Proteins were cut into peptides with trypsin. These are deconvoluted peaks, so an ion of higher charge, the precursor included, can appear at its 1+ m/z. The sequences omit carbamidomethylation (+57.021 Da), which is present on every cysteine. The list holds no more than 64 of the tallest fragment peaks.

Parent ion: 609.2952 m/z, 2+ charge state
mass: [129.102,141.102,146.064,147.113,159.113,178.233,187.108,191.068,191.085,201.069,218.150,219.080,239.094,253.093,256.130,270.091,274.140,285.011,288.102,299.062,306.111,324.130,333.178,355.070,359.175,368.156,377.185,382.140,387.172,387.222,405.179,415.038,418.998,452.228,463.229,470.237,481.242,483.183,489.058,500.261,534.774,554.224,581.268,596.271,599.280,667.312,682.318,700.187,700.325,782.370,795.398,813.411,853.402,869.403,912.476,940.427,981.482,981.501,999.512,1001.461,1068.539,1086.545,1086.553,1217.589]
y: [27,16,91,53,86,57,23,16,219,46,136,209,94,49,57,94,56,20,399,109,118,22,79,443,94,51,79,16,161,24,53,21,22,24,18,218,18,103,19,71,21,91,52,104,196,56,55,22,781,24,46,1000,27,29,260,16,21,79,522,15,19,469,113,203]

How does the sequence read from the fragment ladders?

Since the precursor at m/z 609.2952 has charge 2+, its neutral mass is 1216.576 Da.

With water plus a proton (19.018) as the starting point, the y ladder from the C-terminus reads:
y1 147.113: +128.095 = K
y2 218.150: +71.037 = A
y3 333.178: +115.028 = D
y4 470.237: +137.059 = H
y5 599.280: +129.043 = E
y6 700.325: +101.045 = T
y7 813.411: +113.086 = L/I
y8 912.476: +99.065 = V
y9 999.512: +87.036 = S
y10 1086.545: +87.033 = S
Last y -> MH+ (whole peptide): 131.04 = M

b series, read from the N-terminus, starting from a proton (1.007):
b2 219.080: +218.073 = possibly A + M(+15.99), or M + S
b3 306.111: +87.031 = S
b4 405.179: +99.068 = V

Assigned peptide MSSVITEHDAK, theoretical mass 1216.576 Da. Note that the steps do not separate L from I.

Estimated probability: 0.99
Assigned peaks:
y1	147.113
y2	218.150
y3	333.178
y4	470.237
y5	599.280
y6	700.325
y7	813.411
y8	912.476
y9	999.512
y9^2	500.261
y10	1086.545
b2	219.080
b3	306.111
b4	405.179
y1-H2O	129.102
y4-H2O	452.228
y5-H2O	581.268
y6-H2O	682.318
y7-H2O	795.398
y9-H2O	981.501
y10-H2O	1068.539
y10-H2O^2	534.774
b2-H2O	201.069
b3-H2O	288.102
b4-H2O	387.172
a2	191.085
a4	377.185
precursor	1217.589
internal SV-CO	159.113
internal SV	187.108
internal HD	253.093
internal SSV-H2O	256.130
internal SSV	274.140
internal HDA	324.130
internal TEH	368.156
internal SSVI	387.222
internal ITEH	481.242
internal TEHD	483.183